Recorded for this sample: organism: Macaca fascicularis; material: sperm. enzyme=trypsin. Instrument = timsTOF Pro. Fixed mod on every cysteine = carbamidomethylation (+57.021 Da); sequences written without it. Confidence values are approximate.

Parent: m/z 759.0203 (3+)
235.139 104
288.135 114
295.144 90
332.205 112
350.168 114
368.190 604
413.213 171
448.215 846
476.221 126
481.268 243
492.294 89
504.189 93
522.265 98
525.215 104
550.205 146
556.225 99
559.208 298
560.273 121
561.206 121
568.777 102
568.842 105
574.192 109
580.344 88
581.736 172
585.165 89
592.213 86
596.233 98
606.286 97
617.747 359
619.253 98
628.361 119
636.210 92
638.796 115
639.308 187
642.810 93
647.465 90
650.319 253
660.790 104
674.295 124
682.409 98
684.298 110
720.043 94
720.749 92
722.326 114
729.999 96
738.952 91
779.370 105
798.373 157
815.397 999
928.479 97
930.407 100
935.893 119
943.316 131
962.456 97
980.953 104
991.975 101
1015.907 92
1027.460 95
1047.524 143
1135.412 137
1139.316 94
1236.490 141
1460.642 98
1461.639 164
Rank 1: GQHCDTWSYVLIPAAQPGQF
Confidence: 0.90
Elemental formula: C103H147N27O30S
Calculated mass: 2274.0528 Da
Explained intensity: 43%
Bond coverage: 5 of 19
Precursor neutral mass: 2274.039 Da
Peptide ends: one end was not made by the enzyme
Fragment annotation: 815.397 [y8] | 448.215 [y4] | 368.190 [internal-PAAQ] | 617.747 [b10++] | 559.208 [b9-H2O++] | 1461.639 [b12 isotope] | 798.373 [y8-NH3] | 1135.412 [b9] | 674.295 [b11++] | 350.168 [internal-SYV] | 722.326 [b12-NH3++] | 522.265 [internal-PAAQPG] | 1460.642 [b12] | 928.479 [y9] | 295.144 [a3]